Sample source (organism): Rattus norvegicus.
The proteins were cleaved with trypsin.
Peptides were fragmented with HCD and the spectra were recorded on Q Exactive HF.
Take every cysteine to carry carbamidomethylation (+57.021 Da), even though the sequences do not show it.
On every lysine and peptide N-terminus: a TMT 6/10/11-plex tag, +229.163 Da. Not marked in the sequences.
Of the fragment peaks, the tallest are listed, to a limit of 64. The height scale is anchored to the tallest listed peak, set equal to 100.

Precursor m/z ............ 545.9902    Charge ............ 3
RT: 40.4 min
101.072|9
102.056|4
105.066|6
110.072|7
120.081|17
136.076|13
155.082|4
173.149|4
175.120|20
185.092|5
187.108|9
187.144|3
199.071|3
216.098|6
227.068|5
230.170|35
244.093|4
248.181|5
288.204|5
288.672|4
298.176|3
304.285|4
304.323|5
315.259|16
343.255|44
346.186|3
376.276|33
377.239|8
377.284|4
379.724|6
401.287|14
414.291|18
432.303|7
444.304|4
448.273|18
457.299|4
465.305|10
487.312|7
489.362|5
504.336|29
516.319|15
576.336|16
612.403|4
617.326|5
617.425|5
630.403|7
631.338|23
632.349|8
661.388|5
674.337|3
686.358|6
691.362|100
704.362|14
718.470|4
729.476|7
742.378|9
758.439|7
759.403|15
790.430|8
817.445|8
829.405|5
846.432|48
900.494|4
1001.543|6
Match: NICSLTTIQK
Match probability: 0.95
Not ruled out: none found
Formula: C65[13C]8H128N16[15N]2O21S
Theoretical neutral mass: 1634.9431 Da
Precursor error: +3.4 ppm
Explained intensity: 23%
From protein: WD repeat domain phosphoinositide-interacting protein 2 (Wipi2, Q6AY57)
Protein's organism: Rattus norvegicus
Measured neutral mass: 1634.949 Da
Annotated peaks: 101.07: Imm-Q; 230.17: whole tag; 376.28: y1; 457.30: b2; 487.31: y2-17; 504.34: y2; 617.33: b3; 617.43: y3; 686.36: b4-18; 704.36: b4; 718.47: y4; 817.45: b5; 900.49: b6-18; 1001.54: b7-18